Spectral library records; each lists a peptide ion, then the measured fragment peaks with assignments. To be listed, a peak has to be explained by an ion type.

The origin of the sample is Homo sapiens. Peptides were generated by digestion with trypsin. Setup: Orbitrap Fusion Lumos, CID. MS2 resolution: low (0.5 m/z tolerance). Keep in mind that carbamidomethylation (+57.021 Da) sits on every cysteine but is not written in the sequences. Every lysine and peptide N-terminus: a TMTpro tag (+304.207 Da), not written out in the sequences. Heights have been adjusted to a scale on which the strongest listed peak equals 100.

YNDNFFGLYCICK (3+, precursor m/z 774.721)
451.3 : 82 = y1,
524.2 : 24 = y5(2+),
582.4 : 24 = b2,
611.4 : 100 = y2,
612.4 : 25 = y2 isotope,
638.4 : 94 = b8(2+),
682.9 : 27 = y8(2+),
697.4 : 58 = b3,
719.9 : 69 = b9(2+),
724.4 : 51 = y3,
799.9 : 33 = b10(2+),
811.6 : 21 = b4,
856.3 : 21 = b11(2+),
884.4 : 33 = y4,
1105.7 : 21 = b6,
1275.6 : 34 = b8
Certainty: firm